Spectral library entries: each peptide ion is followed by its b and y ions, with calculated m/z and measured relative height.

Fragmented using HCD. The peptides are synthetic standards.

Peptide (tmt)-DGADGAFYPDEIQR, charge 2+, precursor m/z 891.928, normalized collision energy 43
<pre>
175.119 = 100 y1
545.304 = 98 y4
588.283 = 94 b4
716.341 = 94 b6
645.304 = 66 b5
345.197 = 64 b1
863.410 = 51 b7
416.262 = 42 y3
402.219 = 33 b2
473.256 = 25 b3
1195.574 = 23 y10
303.178 = 22 y2
757.384 = 20 y6
1026.473 = 13 b8
920.447 = 7 y7
1438.660 = 4 y13
1238.553 = 3 b10
</pre>

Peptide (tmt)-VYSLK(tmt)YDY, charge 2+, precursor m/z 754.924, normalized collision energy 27
<pre>
664.387 = 100 b7(2+)
329.239 = 19 b1
1180.609 = 18 y7
525.342 = 13 b5(2+)
606.873 = 9 b6(2+)
492.302 = 8 b2
1017.545 = 8 y6
817.429 = 6 y4
579.334 = 5 b3
692.418 = 4 b4
930.513 = 3 y5
</pre>

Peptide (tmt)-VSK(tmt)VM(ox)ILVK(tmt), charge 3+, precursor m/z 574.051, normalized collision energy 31
<pre>
510.320 = 100 b5(2+)
623.404 = 95 b7(2+)
376.276 = 94 y1
475.344 = 94 y2
696.457 = 89 y8(2+)
566.862 = 88 b6(2+)
588.428 = 84 y3
436.802 = 83 b4(2+)
329.239 = 75 b1
387.268 = 60 b3(2+)
672.938 = 51 b8(2+)
701.512 = 48 y4
848.548 = 18 y5
416.271 = 12 b2
652.941 = 11 y7(2+)
947.616 = 7 y6
1344.869 = 5 b8
872.597 = 4 b4
424.777 = 3 y5(2+)
</pre>

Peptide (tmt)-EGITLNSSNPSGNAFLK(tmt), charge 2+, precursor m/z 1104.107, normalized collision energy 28
<pre>
1062.615 = 100 y8
1145.600 = 83 b9
376.276 = 80 y1
529.318 = 52 b3
743.450 = 44 b5
857.493 = 40 b6
489.360 = 37 y2
630.366 = 31 b4
1464.764 = 30 y12
359.213 = 28 b1
636.428 = 26 y3
1350.721 = 24 y11
1031.557 = 23 b8
944.525 = 20 b7
1263.689 = 20 y10
1678.896 = 19 y14
707.465 = 18 y4
878.530 = 16 y6
1176.657 = 16 y9
416.234 = 15 b2
1577.849 = 14 y13
1500.749 = 11 b13
1571.786 = 8 b14
1386.706 = 7 b12
821.508 = 6 y5
925.004 = 6 y16(2+)
965.562 = 6 y7
1329.685 = 6 b11
</pre>

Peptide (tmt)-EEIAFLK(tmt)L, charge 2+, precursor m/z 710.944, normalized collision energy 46
<pre>
488.255 = 100 b2
672.377 = 70 b4
601.339 = 50 b3
359.213 = 36 b1
819.445 = 34 b5
489.360 = 21 y2
602.444 = 13 y3
749.512 = 10 y4
820.549 = 9 y5
932.529 = 9 b6
1062.676 = 3 y7
</pre>

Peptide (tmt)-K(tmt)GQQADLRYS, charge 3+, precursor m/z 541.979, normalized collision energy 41
<pre>
543.819 = 100 b6(2+)
538.298 = 80 y4
450.787 = 17 b4(2+)
600.361 = 12 b7(2+)
386.758 = 11 b3(2+)
486.306 = 10 b5(2+)
1037.501 = 9 y9
269.113 = 6 y2
724.362 = 4 y6
294.218 = 3 b1(2+)
425.214 = 3 y3
653.325 = 3 y5
852.421 = 3 y7
106.050 = 2 y1
322.728 = 2 b2(2+)
587.428 = 2 b1
772.508 = 2 b3
980.480 = 2 y8
1199.715 = 2 b7
</pre>

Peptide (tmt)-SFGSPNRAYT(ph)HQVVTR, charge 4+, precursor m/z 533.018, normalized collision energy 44
<pre>
175.119 = 100 y1
474.303 = 56 y4
375.235 = 55 y3
602.362 = 32 y5
488.264 = 31 b7(2+)
521.292 = 28 b3
276.167 = 24 y2
605.314 = 22 b9(2+)
608.324 = 22 b4
317.202 = 21 b1
523.783 = 14 b8(2+)
464.271 = 12 b2
819.420 = 4 b6
370.214 = 3 y6(2+)
188.121 = 1 y3(2+)
</pre>

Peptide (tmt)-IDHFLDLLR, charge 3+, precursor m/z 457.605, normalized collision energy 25
<pre>
458.281 = 100 b2
595.340 = 21 b3
298.174 = 19 b3(2+)
629.398 = 19 y5
516.314 = 17 y4
371.708 = 13 b4(2+)
401.287 = 6 y3
485.763 = 6 b6(2+)
776.466 = 6 y6
175.119 = 3 y1
428.250 = 3 b5(2+)
388.737 = 2 y6(2+)
457.266 = 2 y7(2+)
</pre>

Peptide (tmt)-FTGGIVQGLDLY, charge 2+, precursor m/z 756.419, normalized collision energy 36
<pre>
705.413 = 100 b5
804.482 = 50 b6
592.329 = 37 b4
989.562 = 16 b8
932.540 = 14 b7
1217.673 = 12 b10
377.239 = 6 b1
182.081 = 4 y1
295.165 = 4 y2
478.286 = 4 b2
535.308 = 3 b3
1102.646 = 2 b9
</pre>

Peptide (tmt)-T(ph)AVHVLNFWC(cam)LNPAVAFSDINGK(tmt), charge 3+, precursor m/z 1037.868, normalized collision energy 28
<pre>
882.928 = 100 b12(2+)
1080.589 = 69 y8
1347.747 = 53 y11
769.365 = 49 b10(2+)
862.483 = 43 y6
1009.552 = 42 y7
596.310 = 39 b8(2+)
433.297 = 36 y2
547.340 = 33 y3
674.377 = 29 y11(2+)
966.973 = 28 b14(2+)
689.350 = 27 b9(2+)
825.907 = 26 b11(2+)
522.776 = 23 b7(2+)
660.424 = 23 y4
1179.657 = 21 y9
1016.508 = 20 b15(2+)
817.417 = 19 b5
775.451 = 18 y5
930.501 = 15 b6
931.455 = 15 b13(2+)
376.276 = 14 y1
1461.790 = 14 y12
581.290 = 13 b3
1191.612 = 11 b8
1044.544 = 10 b7
1052.026 = 10 b16(2+)
718.349 = 9 b4
1250.694 = 9 y10
359.678 = 8 b4(2+)
411.184 = 7 b1
1764.849 = 6 b12
1377.692 = 5 b9
1650.807 = 4 b11
409.212 = 3 b5(2+)
482.221 = 3 b2
505.279 = 3 y7(2+)
</pre>

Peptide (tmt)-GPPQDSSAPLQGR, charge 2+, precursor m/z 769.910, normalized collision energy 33
<pre>
626.818 = 100 y12(2+)
724.383 = 100 b5
815.437 = 100 y8
287.192 = 67 b1
969.484 = 33 b8
175.119 = 17 y1
570.336 = 17 y5
1252.628 = 17 y12
</pre>

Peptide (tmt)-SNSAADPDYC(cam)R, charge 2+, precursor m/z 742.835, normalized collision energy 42
<pre>
710.293 = 100 y5
498.213 = 84 y3
775.378 = 59 b6
175.119 = 41 y1
589.314 = 20 b4
518.277 = 19 b3
660.351 = 14 b5
317.202 = 13 b1
431.245 = 10 b2
987.458 = 10 b8
335.150 = 5 y2
613.240 = 3 y4
</pre>

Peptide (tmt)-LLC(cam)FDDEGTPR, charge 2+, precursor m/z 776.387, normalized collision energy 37
<pre>
343.254 = 100 b1
559.283 = 92 y5
430.241 = 53 y4
456.338 = 47 b2
674.310 = 45 y6
272.172 = 42 y2
993.491 = 38 b6
616.369 = 29 b3
175.119 = 26 y1
878.464 = 26 b5
1209.521 = 18 y10
1096.436 = 14 y9
1179.555 = 9 b8
936.406 = 8 y8
1122.534 = 8 b7
763.437 = 7 b4
373.219 = 5 y3
789.337 = 5 y7
1280.603 = 5 b9
</pre>